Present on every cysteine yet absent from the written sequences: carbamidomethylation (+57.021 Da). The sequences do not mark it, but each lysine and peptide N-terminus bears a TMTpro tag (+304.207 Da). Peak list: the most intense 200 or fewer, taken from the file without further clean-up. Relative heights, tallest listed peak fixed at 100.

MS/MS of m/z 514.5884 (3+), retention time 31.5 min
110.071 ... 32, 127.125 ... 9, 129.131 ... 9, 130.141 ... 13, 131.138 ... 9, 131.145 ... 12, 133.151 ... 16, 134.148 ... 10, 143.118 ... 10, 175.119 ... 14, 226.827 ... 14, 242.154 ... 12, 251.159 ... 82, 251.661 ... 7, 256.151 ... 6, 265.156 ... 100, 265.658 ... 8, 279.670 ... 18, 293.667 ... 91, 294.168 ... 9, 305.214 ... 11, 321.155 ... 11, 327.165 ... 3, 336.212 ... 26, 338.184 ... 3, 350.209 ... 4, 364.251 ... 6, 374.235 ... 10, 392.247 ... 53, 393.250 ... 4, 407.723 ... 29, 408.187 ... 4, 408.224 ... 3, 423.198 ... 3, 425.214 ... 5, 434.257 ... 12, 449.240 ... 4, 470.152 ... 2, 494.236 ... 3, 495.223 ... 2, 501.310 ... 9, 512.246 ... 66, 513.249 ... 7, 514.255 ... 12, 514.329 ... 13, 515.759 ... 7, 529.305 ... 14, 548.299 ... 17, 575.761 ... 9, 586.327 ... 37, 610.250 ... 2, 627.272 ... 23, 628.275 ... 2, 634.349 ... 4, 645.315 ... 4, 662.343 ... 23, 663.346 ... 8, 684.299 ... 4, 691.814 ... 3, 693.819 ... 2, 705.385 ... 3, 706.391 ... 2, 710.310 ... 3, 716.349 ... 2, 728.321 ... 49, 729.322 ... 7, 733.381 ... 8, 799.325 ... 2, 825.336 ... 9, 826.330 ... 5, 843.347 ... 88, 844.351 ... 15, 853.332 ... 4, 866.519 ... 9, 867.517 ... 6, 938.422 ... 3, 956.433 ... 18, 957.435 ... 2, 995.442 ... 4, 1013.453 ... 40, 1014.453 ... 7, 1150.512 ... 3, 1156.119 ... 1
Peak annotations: 175.119 (y1), 338.184 (y2), 425.214 (y3), 512.246 (y4), 627.272 (y5), 728.321 (y6), 843.347 (y7), 956.433 (y8), 1013.453 (y9), 1150.512 (y10), 575.761 (y10²⁺), 392.247 (b1), 529.305 (b2), 265.156 (b2²⁺), 586.327 (b3), 293.667 (b3²⁺), 350.209 (b4²⁺), 407.723 (b5²⁺), 321.155 (y2-NH3), 408.187 (y3-NH3), 494.236 (y4-H2O), 495.223 (y4-NH3), 610.250 (y5-NH3), 710.310 (y6-H2O), 825.336 (y7-H2O), 938.422 (y8-H2O), 995.442 (y9-H2O), 256.151 (b2-H2O²⁺), 449.240 (b6-H2O²⁺), 364.251 (a1), 501.310 (a2), 423.198 (internal-HGID), 110.071 (H immonium), 305.214 (intact tag), 127.125 (reporter), 129.131 (reporter), 130.141 (reporter), 131.138 (reporter), 131.145 (reporter), 133.151 (reporter), 134.148 (reporter), 265.658 (b2²⁺ 13C), 294.168 (b3²⁺ 13C), 393.250 (b1 13C), 408.224 (b5²⁺ 13C), 513.249 (y4 13C), 628.275 (y5 13C), 729.322 (y6 13C), 844.351 (y7 13C), 957.435 (y8 13C), 1014.453 (y9 13C)
Proposed sequence: SHGIDTDSSYR (confidence 0.99)
PTMs: only the fixed ones | Formula: C58[13C]7H101N17[15N]2O24 | Theoretical neutral mass: 1540.7442 Da | Mass error: -0.6 ppm | Explained intensity: 73% | Bonds covered: 10 of 10 | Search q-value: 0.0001 | Source protein: Phenylalanine--tRNA ligase beta subunit (pheT, Q6MMJ1) | Protein positions: 354-364 | Taxon: Bdellovibrio bacteriovorus | Observed mass: 1540.743 Da | Order taken from the database: none

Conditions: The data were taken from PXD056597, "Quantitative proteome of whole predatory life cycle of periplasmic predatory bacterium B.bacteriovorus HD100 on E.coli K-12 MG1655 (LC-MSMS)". In terms of species, the sample is from Bdellovibrio bacteriovorus HD100. Sample details: strain: HD100 and K-12 MG1655; material: cell pellet; genotype: wild type; medium: Ca/HEPES buffer. The proteins had been digested by trypsin. The data come from Orbitrap Fusion Lumos.